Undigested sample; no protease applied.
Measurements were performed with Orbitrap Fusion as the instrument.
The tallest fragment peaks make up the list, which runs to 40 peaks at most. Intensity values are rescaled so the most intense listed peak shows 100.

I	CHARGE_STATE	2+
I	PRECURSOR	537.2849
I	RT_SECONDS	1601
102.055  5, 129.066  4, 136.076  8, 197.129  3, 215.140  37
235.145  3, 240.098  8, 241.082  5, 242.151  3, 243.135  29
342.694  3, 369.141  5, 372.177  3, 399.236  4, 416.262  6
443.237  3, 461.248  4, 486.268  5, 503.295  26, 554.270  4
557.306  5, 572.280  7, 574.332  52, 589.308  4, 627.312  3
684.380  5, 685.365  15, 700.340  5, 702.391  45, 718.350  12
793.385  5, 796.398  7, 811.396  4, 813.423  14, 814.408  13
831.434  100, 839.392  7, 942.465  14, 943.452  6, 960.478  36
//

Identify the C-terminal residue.
Residue: leucine or isoleucine (L/I).

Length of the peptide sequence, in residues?
9 residues.

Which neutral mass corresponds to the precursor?
The m/z less the proton mass (1.00728), all multiplied by 2, is 1072.555 Da.

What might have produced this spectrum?
LEEQASRQI (prob. 99%)

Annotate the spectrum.
y7: 831.434
y5: 574.332
y6: 702.391
a2: 215.140
y8: 960.478
b2: 243.135
y4: 503.295
y6-NH3: 685.365
y7-H2O: 813.423
b8: 942.465
b7: 814.408
b7-H2O: 796.398
y8-NH3: 943.452
y3: 416.262
immonium E: 102.055
y5-NH3: 557.306
y4-NH3: 486.268
y6-H2O: 684.380
y3-NH3: 399.236
y6-H2O++: 342.694
internal QASR: 443.237
b3: 372.177
y2-H2O: 242.151